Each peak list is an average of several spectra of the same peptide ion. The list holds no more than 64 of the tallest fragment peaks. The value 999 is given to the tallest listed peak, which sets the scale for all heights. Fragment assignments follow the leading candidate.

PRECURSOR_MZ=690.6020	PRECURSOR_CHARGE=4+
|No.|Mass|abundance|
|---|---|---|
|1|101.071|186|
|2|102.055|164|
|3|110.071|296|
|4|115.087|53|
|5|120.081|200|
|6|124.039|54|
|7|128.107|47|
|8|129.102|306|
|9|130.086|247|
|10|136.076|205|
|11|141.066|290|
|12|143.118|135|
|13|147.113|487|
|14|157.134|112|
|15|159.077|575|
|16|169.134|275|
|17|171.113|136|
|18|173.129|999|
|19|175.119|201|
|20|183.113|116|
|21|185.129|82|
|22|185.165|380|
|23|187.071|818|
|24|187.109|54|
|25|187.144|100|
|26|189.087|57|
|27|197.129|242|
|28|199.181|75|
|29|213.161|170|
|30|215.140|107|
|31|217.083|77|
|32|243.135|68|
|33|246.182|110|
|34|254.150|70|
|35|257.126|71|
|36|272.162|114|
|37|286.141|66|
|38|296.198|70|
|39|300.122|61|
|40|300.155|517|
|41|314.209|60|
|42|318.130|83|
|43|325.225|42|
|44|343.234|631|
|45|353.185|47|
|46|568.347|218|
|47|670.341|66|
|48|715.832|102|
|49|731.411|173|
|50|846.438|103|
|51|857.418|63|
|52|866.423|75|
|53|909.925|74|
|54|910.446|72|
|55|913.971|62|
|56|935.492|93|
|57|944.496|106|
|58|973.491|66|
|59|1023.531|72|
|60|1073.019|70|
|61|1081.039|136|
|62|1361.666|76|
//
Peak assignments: 147.113 (y1); 246.182 (y2); 343.234 (y3); 568.347 (y5); 731.411 (y6); 846.438 (y7); 1081.039 (y18^2); 187.071 (b2); 300.155 (b3); 129.102 (y1-18); 130.086 (y1-17); 325.225 (y3-18); 857.418 (y14-17^2); 159.077 (a2); 272.162 (a3); 169.134 (internal-PV-28); 185.165 (internal-LV-28); 187.109 (internal-VS); 187.144 (internal-TL-28); 189.087 (internal-SE-28); 197.129 (internal-PV); 213.161 (internal-LV); 215.140 (internal-TL); 217.083 (internal-SE); 243.135 (internal-EL); 257.126 (internal-QQ); 296.198 (internal-LVT-18); 300.122 (internal-SET-18); 314.209 (internal-LVT); 318.130 (internal-SET); 101.071 (imm Q); 102.055 (imm E); 110.071 (imm H); 136.076 (imm Y)
Proposed peptide: GELVTVSETLQQILENHDYPQPVK plus a sodium ion in place of a proton (+21.982 Da), site not determined [90%]

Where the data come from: organism=Escherichia coli. The experiment used HCD for fragmentation.